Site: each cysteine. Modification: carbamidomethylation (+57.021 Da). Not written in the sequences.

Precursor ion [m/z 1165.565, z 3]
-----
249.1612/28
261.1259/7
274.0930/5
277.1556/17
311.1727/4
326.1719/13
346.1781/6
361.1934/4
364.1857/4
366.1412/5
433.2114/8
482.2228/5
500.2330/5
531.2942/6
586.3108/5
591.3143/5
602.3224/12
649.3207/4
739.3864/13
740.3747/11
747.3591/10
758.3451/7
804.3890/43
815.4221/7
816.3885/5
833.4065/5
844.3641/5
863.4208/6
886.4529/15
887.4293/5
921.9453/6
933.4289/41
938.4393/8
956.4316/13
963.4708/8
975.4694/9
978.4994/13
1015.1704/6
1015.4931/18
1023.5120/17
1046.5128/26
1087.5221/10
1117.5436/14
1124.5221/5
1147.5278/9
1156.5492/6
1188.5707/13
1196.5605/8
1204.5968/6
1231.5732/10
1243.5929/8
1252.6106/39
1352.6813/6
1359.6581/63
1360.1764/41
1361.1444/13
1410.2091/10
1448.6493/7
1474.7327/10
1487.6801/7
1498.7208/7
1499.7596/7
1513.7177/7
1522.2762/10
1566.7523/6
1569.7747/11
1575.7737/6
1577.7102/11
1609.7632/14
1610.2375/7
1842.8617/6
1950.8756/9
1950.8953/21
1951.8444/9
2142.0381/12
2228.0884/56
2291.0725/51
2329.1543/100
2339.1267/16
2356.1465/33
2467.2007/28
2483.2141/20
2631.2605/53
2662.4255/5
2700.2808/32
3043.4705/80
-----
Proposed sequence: LYSSPEVSFQQSWLN[+0.9840]SAAFVSAAHFHANIER (prob. 45%); LYSSPEVSFQQSWLNSAAFVSAAHFHANIER with an M+1 precursor (prob. 30%)
The 1 Da shift has two readings: isotope or deamidation.
Ions assigned, assuming the first:
y4+ 531.29
y5+ 602.32
y6+ 739.39
y7+ 886.45
y8+ 1023.51
y11+ 1252.61
y14+ 1569.77
y17+ 1842.86
y17++ 921.95
y18++ 978.50
y19+ 2142.04
y24++ 1360.18
y29++ 1609.76
b2+ 277.16
b3+ 364.19
b8+ 863.42
y6-H2O++ 361.19
y21-H2O+ 2339.13
y22-H2O+ 2467.20
y27-H2O++ 1513.72
b3-H2O+ 346.18
b4-H2O+ 433.21
a2+ 249.16
PEV internal 326.17

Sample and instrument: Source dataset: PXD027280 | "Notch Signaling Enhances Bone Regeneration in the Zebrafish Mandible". This one is from Danio rerio. Sample conditions: material: regenerating mandible tissue. The proteins had been digested by trypsin. The mass spectrometer used for acquisition was Q Exactive HF. Processing: isotope clusters collapsed and converted to charge 1; other peaks left as measured.